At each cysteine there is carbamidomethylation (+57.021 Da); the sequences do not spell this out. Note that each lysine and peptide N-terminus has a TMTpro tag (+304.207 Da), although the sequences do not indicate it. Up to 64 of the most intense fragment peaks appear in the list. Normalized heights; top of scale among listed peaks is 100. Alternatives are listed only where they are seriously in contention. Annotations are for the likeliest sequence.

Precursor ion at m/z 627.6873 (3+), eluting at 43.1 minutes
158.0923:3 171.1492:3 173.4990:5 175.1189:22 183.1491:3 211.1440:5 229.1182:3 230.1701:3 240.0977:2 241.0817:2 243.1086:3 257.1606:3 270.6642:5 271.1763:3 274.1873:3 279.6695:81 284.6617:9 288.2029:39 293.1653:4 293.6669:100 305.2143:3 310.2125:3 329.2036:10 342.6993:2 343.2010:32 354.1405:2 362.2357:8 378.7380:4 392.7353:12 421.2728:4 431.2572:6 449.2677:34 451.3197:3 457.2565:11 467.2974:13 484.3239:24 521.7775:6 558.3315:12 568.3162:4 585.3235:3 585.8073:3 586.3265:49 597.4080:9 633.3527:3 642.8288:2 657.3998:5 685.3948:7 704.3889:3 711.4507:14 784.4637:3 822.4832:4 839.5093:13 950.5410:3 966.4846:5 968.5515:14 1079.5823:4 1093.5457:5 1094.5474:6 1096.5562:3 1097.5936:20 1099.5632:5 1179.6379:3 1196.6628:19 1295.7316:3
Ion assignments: 175.1189 (y1 +R); 274.1873 (y2 +V); 484.3239 (y4 +PL); 597.4080 (y5 +L); 711.4507 (y6 +N); 839.5093 (y7 +Q); 968.5515 (y8 +E); 1097.5936 (y9 +E); 1196.6628 (y10 +V); 1295.7316 (y11 +V); 362.2357 (b1 +G); 449.2677 (b2 +S); 586.3265 (b3 +H); 293.6669 (b3²⁺); 685.3948 (b4 +V); 343.2010 (b4²⁺); 784.4637 (b5 +V); 392.7353 (b5²⁺); 457.2565 (b6²⁺ +E); 521.7775 (b7²⁺ +E); 585.8073 (b8²⁺ +Q); 642.8288 (b9²⁺ +N); 158.0923 (y1-NH3); 257.1606 (y2-NH3); 467.2974 (y4-NH3); 822.4832 (y7-NH3); 950.5410 (y8-H2O); 1079.5823 (y9-H2O); 1179.6379 (y10-NH3); 431.2572 (b2-H2O); 568.3162 (b3-H2O); 284.6617 (b3-H2O²⁺); 421.2728 (a2); 558.3315 (a3); 657.3998 (a4); 183.1491 (int LP-CO); 211.1440 (int LP); 229.1182 (int VE); 243.1086 (int QN); 310.2125 (int PLV); 305.2143 (cleaved tag)
Proposed sequence: GSHVVEEQNLPLVR (very high)
Modified residues: only the fixed ones
Formula: C76[13C]7H138N22[15N]2O25
Precursor error: -2.1 ppm
Share of listed intensity explained: 71%
Cleavages seen: 12 of 13

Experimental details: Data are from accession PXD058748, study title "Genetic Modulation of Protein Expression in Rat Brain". Sample origin: Rattus norvegicus. Conditions of this sample: material: whole brain. The protease here was trypsin. Note that the data were acquired on Orbitrap Fusion with HCD fragmentation.